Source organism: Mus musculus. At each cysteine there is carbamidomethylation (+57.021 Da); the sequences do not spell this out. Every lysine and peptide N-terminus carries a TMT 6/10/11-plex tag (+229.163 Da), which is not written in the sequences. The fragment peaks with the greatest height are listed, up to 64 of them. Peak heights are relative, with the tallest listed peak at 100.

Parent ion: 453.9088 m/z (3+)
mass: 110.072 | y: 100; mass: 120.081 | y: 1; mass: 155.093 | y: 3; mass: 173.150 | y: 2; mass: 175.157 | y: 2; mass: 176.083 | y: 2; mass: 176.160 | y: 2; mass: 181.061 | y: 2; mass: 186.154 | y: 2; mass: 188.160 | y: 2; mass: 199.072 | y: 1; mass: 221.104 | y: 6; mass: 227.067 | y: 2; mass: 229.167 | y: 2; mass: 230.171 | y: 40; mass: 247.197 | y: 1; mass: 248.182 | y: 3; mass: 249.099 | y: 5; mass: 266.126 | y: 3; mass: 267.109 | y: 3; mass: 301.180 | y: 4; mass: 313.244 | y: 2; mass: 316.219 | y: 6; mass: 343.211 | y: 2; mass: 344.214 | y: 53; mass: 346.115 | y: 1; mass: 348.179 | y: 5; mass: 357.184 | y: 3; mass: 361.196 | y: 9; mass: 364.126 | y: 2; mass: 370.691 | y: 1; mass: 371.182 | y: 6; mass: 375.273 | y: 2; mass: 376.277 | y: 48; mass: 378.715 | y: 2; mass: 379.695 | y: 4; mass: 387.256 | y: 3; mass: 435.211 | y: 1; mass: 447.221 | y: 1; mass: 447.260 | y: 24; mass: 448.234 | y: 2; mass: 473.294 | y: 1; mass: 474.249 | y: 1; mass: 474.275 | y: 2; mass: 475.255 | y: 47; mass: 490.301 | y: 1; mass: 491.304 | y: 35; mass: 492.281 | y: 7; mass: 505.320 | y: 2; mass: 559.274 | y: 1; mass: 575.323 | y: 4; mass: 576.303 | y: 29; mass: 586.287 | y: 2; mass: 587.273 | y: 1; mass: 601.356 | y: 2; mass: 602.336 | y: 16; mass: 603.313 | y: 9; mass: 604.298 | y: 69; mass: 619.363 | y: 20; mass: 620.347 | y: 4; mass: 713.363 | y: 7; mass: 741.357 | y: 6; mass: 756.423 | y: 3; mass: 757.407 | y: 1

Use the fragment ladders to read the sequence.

The precursor is at m/z 453.9088, its charge is 3+, and its neutral mass is 1358.705 Da.

y ladder, starting at 19.018 for water plus a proton, read from the C-terminus:
y1 376.277: +357.259 = K(+229.16)
y2 491.304: +115.027 = a gap consistent with D
y3 619.363: +128.059 = Q
y4 756.423: +137.060 = H
What is left from the last y ion to MH+: 603.29 = a gap, left open

In the b series, reading runs from the N-terminus and begins at a proton (1.007):
b1 344.214: +343.207 = N with the terminal +229.16
b2 475.255: +131.041 = M
b3 604.298: +129.043 = a gap consistent with E
b4 741.357: +137.059 = H
Step from the final b ion to the whole peptide (MH+ - H2O): 600.34 = a gap, left open

From these steps alone: NM[129.043]HQ[115.027]K.

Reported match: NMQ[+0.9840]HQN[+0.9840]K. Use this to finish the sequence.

The gap of 129.043 is Q[+0.9840], calculated 129.043.
The gap of 115.027 is N[+0.9840], calculated 115.027.
Its calculated mass is 1358.702 Da, and the precursor gives 1358.705.

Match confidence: high
Peak identities: 376.277 is y1+, 491.304 is y2+, 619.363 is y3+, 756.423 is y4+, 378.715 is y4++, 344.214 is b1+, 475.255 is b2+, 604.298 is b3+, 741.357 is b4+, 371.182 is b4++, 435.211 is b5++, 473.294 is y2-H2O+, 474.275 is y2-NH3+, 601.356 is y3-H2O+, 602.336 is y3-NH3+, 586.287 is b3-H2O+, 587.273 is b3-NH3+, 316.219 is a1+, 447.260 is a2+, 576.303 is a3+, 713.363 is a4+, 448.234 is parent-NH3+++, 266.126 is int HQ, 267.109 is int Q[+0.9840]H, 110.072 is immonium H, 230.171 is intact tag